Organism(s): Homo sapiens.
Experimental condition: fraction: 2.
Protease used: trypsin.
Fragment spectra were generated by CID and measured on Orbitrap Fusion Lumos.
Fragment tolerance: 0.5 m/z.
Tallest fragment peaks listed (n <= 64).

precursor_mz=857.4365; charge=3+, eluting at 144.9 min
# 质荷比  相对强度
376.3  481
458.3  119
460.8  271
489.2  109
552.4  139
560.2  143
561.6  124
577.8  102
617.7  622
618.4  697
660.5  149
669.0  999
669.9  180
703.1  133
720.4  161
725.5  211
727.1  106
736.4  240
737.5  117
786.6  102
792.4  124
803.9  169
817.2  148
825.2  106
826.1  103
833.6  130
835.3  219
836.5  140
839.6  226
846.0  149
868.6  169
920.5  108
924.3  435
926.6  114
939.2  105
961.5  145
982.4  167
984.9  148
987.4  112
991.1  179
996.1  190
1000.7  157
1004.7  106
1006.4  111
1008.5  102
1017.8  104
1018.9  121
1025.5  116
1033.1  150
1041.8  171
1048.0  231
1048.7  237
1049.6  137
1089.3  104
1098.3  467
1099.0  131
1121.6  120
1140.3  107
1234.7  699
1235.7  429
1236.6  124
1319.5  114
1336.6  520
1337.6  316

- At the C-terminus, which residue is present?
  R = arginine.

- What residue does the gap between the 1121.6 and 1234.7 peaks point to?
  A difference of 113.1 is observed; it matches leucine or isoleucine (L/I), residue mass 113.1.

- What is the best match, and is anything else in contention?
  [TMT6plex]-FM[Oxidation]LVLASNLPEQFDC[Carbamidomethyl]AINSR [high, 99%]

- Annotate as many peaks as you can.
  376.3 y3+; 489.2 y4+; 560.2 y5+; 669.0 y11++; 720.4 y6+; 725.5 y12++; 736.4 b4+; 737.5 b4+ 13C; 835.3 y7+; 836.5 y7+ 13C; 868.6 b13++; 920.5 b6+; 982.4 y8+; 1041.8 b16++; 1098.3 b17++; 1121.6 b8+; 1234.7 b9+; 1235.7 b9+ 13C; 1319.5 y11-NH3+; 1336.6 y11+; 1337.6 y11+ 13C

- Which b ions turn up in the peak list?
  b4, b6, b8, b9, b13, b16 and b17.

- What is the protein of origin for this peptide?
  ATPase family AAA domain-containing protein 3B (ATAD3B, Q5T9A4), residues 447 to 466.

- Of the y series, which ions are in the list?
  y3, y4, y5, y6, y7, y8, y11 and y12.

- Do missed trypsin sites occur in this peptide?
  No site was missed.